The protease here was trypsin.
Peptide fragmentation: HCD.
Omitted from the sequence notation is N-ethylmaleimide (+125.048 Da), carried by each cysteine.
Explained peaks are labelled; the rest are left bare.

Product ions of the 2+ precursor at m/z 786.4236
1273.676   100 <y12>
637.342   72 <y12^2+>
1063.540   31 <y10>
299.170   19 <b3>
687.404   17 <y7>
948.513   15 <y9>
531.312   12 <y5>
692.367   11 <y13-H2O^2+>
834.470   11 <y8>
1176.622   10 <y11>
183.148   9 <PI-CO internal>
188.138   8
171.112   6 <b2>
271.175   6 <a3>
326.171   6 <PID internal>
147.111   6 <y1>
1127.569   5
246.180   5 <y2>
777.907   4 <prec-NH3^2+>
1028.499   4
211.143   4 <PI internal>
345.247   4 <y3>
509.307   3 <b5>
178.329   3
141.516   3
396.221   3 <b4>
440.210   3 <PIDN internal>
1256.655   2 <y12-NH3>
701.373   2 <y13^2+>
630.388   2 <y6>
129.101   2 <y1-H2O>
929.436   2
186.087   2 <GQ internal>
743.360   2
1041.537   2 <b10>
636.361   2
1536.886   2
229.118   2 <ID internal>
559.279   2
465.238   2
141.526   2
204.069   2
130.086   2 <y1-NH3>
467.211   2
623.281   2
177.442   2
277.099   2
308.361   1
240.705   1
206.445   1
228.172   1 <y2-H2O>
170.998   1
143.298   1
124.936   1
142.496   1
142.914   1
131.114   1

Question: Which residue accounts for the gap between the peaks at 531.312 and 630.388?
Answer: The observed gap, 99.076, agrees with the residue mass of valine (V), 99.068.

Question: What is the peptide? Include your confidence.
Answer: LGQPIDNFGVGEVVK, probability 99%

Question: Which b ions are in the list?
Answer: b2, b3, b4, b5 and b10.

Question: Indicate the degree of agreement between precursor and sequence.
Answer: The calculated m/z equals 786.4250; accordingly, the error equals -1.8 ppm.

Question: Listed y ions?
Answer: y1, y2, y3, y5, y6, y7, y8, y9, y10, y11, y12 and y13.